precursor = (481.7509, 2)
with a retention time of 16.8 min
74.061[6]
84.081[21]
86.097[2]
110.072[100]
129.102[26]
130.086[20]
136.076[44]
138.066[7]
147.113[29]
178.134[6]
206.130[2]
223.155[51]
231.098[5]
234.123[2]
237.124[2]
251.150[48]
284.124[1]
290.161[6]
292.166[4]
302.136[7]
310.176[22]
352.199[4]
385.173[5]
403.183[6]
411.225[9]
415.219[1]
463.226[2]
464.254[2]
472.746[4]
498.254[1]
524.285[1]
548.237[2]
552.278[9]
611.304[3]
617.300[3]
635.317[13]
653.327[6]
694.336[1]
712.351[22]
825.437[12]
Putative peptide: HLTEATYK - firm
Modifications: none; Formula: C43H67N11O14; Cleavages seen: 6 of 7; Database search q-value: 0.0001
Fragment assignments:
- 147.11: y1
- 310.18: y2
- 411.23: y3
- 611.30: y5
- 712.35: y6
- 825.44: y7
- 251.15: b2
- 352.20: b3
- 552.28: b5
- 653.33: b6
- 129.10: y1-H2O
- 130.09: y1-NH3
- 292.17: y2-H2O
- 464.25: y4-H2O
- 694.34: y6-H2O
- 463.23: b4-H2O
- 635.32: b6-H2O
- 223.16: a2
- 524.29: a5
- 472.75: parent-H2O++
- 231.10: internal TE
- 284.12: internal TEA-H2O
- 302.14: internal TEA
- 403.18: internal TEAT
- 415.22: internal LTEA
- 74.06: immonium T
- 84.08: immonium K-NH3
- 86.10: immonium L/I
- 110.07: immonium H
- 136.08: immonium Y

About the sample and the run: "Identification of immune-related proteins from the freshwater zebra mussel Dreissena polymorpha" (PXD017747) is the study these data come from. Sample species: Dreissena polymorpha. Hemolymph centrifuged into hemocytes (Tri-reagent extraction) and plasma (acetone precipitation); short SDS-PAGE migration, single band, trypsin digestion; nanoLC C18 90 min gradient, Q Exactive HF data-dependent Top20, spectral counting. The protease used was trypsin. Data acquired on Q Exactive HF.